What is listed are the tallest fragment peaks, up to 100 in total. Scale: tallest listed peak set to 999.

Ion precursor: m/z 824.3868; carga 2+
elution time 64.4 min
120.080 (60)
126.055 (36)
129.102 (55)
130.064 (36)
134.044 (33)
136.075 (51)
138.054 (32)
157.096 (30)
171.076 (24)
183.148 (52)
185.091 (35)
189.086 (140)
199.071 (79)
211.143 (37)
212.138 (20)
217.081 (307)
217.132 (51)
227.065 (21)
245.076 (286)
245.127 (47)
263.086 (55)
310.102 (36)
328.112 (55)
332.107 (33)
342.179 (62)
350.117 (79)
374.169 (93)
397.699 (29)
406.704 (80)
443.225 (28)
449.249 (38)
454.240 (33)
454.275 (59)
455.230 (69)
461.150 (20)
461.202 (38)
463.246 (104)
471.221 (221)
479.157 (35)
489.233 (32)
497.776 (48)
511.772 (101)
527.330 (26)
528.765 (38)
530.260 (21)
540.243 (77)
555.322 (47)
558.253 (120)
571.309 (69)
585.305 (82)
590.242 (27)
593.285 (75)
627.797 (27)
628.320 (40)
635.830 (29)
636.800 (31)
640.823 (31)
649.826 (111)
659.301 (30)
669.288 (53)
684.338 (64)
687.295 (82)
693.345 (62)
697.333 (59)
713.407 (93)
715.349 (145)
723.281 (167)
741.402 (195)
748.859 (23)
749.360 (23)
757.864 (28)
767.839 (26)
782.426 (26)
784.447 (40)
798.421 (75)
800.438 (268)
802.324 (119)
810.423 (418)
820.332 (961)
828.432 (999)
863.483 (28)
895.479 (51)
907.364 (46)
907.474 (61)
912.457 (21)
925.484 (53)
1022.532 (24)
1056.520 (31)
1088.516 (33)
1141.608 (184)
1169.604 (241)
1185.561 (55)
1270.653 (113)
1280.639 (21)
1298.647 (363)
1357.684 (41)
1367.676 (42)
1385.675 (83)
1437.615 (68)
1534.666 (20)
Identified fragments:
| m/z | ion |
|---|---|
| 120.080 | F immonium |
| 134.044 | y1 |
| 157.096 | int PS-CO |
| 183.148 | a2 |
| 185.091 | int PS |
| 189.086 | int ES-CO |
| 199.071 | int ES-H2O |
| 211.143 | b2 |
| 217.081 | int ES |
| 217.132 | int PF-CO |
| 245.076 | y2-H2O |
| 245.127 | int PF |
| 263.086 | y2 |
| 332.107 | y3-H2O |
| 342.179 | int PPF |
| 350.117 | y3 |
| 374.169 | int PFE |
| 454.240 | b8-H2O++ |
| 454.275 | b4 |
| 461.150 | y4-H2O |
| 461.202 | int PFES |
| 463.246 | b8++ |
| 471.221 | int PPFE |
| 479.157 | y4 |
| 511.772 | b9++ |
| 527.330 | a5 |
| 555.322 | b5 |
| 558.253 | int PPFES |
| 585.305 | b10++ |
| 590.242 | int PFESE |
| 628.320 | int PSRTW |
| 640.823 | b11-H2O++ |
| 649.826 | b11++ |
| 684.338 | b12-H2O++ |
| 687.295 | int PPFESE |
| 693.345 | b12++ |
| 713.407 | a6 |
| 715.349 | int PSRTWS |
| 723.281 | y6 |
| 741.402 | b6 |
| 748.859 | b13-H2O++ |
| 749.360 | b13-H2O++ 13C |
| 757.864 | b13++ |
| 767.839 | y13++ |
| 800.438 | a7 |
| 802.324 | y7-H2O |
| 810.423 | b7-H2O |
| 820.332 | y7 |
| 828.432 | b7 |
| 907.364 | y8 |
| 907.474 | b8-H2O |
| 925.484 | b8 |
| 1022.532 | b9 |
| 1141.608 | a10 |
| 1169.604 | b10 |
| 1270.653 | a11 |
| 1280.639 | b11-H2O |
| 1298.647 | b11 |
| 1357.684 | a12 |
| 1367.676 | b12-H2O |
| 1385.675 | b12 |
| 1437.615 | y12 |
| 1534.666 | y13 |
Matches: {"LPSRTWSPPFESED": 0.99}
Elemental formula: C74H106N18O25 | Explained intensity: 83% | Cleavages seen: 12 of 13 | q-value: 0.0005 | Organism: Homo sapiens | Observed mass: 1646.759 Da | Order taken from the database: S3-R4

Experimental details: Material from Homo sapiens was analysed. Conditions of this sample: material: tumor tissue; clinical group: clear cell renal cell carcinoma; extract: HLA class II peptides (Tü39 and L243 immunoprecipitation). Digestion: none; peptides measured without protease treatment. Fragmentation: HCD; instrument: LTQ Orbitrap.